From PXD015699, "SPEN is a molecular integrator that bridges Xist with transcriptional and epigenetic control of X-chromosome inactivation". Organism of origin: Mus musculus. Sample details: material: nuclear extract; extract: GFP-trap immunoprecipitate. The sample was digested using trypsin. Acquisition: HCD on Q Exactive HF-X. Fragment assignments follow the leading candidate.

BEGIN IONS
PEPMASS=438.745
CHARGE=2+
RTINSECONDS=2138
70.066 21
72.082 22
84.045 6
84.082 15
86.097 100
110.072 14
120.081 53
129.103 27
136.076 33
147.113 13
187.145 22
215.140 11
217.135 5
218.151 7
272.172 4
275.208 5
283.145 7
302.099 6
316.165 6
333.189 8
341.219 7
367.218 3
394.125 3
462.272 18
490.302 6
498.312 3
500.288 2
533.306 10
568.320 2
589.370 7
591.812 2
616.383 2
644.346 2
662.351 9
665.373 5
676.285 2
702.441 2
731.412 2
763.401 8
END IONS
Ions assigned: 147.113 is y1 +K; 218.151 is y2 +A; 462.272 is y4 +PF; 533.306 is y5 +A; 662.351 is y6 +E; 763.401 is y7 +T; 215.140 is b2 +LT; 129.103 is y1-H2O; 644.346 is y6-H2O; 187.145 is a2; 316.165 is APF internal; 70.066 is Imm-P; 84.045 is Imm-E-H2O; 84.082 is Imm-K-NH3; 86.097 is Imm-L/I; 120.081 is Imm-F
What it could be:
1) LTEAPFAK (0.99)
Matched intensity: 69% | Backbone bonds with an ion: 6 of 7 | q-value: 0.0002 | Source protein: M-phase phosphoprotein 8 (Mphosph8, Q3TYA6) | Taxon: Mus musculus | Neutral mass: 875.475 Da | Residues whose order the peaks leave open: P5-F6